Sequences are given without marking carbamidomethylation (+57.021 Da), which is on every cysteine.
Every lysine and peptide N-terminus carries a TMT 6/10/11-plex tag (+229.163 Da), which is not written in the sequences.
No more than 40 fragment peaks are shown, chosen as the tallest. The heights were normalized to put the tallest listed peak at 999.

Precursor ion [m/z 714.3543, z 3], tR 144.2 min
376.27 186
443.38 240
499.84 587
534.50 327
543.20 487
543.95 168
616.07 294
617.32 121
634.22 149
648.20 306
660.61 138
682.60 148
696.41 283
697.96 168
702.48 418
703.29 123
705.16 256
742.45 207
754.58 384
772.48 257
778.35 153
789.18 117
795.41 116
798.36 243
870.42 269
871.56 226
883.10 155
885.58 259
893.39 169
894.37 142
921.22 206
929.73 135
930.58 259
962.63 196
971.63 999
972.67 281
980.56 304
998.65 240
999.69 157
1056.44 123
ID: LSDGGLLLSYDGSSYTTY
Estimated confidence: 90%
Mods: only the fixed ones; Chemical formula: C93[13C]4H146N19[15N]O34; Theoretical neutral mass: 2140.0415 Da; Intensity explained: 53%; Bonds covered: 9 of 17; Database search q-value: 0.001; Source protein: Acetyl-CoA carboxylase 1 (ACACA, Q13085); Residues: 709-726; Taxon: Homo sapiens; Measured neutral mass: 2140.041 Da; Termini: one end was not made by the enzyme
Fragment ions: y(5)+ = 634.22; y(7)+ = 778.35; y(8)+ = 893.39; y(9)+ = 1056.44; b(6)+ = 772.48; b(7)+ = 885.58; b(8)+ = 998.65; b(8)++ = 499.84; b(9)++ = 543.20; b(11)++ = 682.60; b(13)++ = 754.58; b(14)++ = 798.36; b(17)++ = 980.56; b(9)-H2O++ = 534.50; b(14)-H2O++ = 789.18; b(16)-H2O++ = 921.22; b(17)-H2O++ = 971.63; b(8)+ 13C = 999.69

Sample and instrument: Biological source: Homo sapiens. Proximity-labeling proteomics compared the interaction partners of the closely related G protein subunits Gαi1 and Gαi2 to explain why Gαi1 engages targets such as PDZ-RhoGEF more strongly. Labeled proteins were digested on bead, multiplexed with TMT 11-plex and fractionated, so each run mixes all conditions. Enzyme used for proteolysis: trypsin. MS instrument: Orbitrap Fusion | fragmentation: CID. Low-resolution MS/MS; allow 0.5 m/z on fragment masses.